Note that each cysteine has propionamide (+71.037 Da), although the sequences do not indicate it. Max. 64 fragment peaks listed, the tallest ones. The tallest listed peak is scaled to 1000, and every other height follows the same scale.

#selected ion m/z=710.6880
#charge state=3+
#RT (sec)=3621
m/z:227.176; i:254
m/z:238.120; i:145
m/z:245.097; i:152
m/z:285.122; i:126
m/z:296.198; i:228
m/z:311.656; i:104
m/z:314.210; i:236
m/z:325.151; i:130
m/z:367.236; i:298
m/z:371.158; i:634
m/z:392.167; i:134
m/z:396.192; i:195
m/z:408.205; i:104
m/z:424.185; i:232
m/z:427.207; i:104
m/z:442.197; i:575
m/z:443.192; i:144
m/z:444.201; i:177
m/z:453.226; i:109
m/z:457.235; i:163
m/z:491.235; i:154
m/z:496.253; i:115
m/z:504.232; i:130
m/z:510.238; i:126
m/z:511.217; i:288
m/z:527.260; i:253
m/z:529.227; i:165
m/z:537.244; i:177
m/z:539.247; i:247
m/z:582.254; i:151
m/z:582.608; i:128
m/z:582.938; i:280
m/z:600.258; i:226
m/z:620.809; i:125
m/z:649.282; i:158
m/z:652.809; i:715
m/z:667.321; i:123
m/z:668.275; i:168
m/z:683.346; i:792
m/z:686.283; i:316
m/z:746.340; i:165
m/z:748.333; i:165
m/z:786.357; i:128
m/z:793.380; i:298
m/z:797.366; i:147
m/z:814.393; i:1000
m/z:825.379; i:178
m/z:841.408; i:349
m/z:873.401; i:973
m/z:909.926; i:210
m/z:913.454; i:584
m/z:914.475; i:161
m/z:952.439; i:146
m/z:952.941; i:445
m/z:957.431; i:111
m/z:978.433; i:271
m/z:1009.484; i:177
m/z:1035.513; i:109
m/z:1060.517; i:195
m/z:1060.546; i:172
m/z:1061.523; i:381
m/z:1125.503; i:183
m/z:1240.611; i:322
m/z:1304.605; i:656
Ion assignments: 527.260 -> y4; 683.346 -> y6 +GV; 814.393 -> y7 +M; 913.454 -> y8 +V; 457.235 -> y8^2; 1060.517 -> y9 +F; 1304.605 -> y11 +PM(ox); 652.809 -> y11^2; 873.401 -> y16^2; 952.439 -> y18^2 +SA; 227.176 -> b2 +II; 314.210 -> b3 +S; 396.192 -> y3-NH3; 510.238 -> y4-NH3; 797.366 -> y7-NH3; 1240.611 -> y11-CH4SO; 620.809 -> y11-CH4SO^2; 841.408 -> y16-CH4SO^2; 296.198 -> b3-H2O; 367.236 -> b4-H2O; 245.097 -> int PM(ox); 371.158 -> int PSAD; 442.197 -> int PSADA; 491.235 -> int PM(ox)FV; 539.247 -> int PSADAP
Sequence: IISAPSADAPM(ox)FVMGVNHEK (about even, 60%) / IISAPSADAP(ox)MFVMGVNHEK (less likely, 30%)
Source protein: Glyceraldehyde-3-phosphate dehydrogenase (GAPDH, P04406); Protein positions: 120-139

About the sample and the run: The specimen is from Homo sapiens. The sample: material: cerebral cortex; clinical group: Alzheimer disease; extract: sarkosyl-insoluble fraction. Proteolysis was carried out with trypsin. Instrument of acquisition: timsTOF Pro.